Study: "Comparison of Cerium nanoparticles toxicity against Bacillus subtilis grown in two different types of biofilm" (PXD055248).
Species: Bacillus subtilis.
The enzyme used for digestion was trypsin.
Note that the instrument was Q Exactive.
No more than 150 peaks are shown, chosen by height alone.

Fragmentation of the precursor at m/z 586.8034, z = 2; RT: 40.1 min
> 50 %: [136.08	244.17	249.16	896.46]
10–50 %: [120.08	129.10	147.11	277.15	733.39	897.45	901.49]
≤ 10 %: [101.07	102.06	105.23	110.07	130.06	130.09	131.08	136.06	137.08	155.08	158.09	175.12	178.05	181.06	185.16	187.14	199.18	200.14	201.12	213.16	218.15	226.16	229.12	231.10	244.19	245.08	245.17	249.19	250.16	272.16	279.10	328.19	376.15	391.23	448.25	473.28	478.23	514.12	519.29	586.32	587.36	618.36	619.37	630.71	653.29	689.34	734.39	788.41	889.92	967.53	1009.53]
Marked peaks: 120.08 F immonium, 129.10 y1-H2O, 130.09 y1-NH3, 136.08 Y immonium, 137.08 Y immonium isotope, 147.11 y1, 226.16 y2-H2O, 244.17 y2, 245.17 y2 isotope, 249.16 a2, 250.16 a2 isotope, 277.15 b2, 279.10 YD internal, 391.23 y3, 448.25 y4, 519.29 y5, 618.36 y6, 619.37 y6 isotope, 733.39 y7, 734.39 y7 isotope, 896.46 y8, 897.45 y8 isotope, 1009.53 y9
Candidate peptides:
* YIYDVAGFPK	firm, 99%
Modified residues: none | Elemental formula: C58H81N11O15 | Calculated monoisotopic mass: 1171.5914 Da | Precursor error: +0.8 ppm | Share of listed intensity explained: 79% | From protein: Ferredoxin--NADP reductase 2 (yumC, O05268) | Species: Bacillus subtilis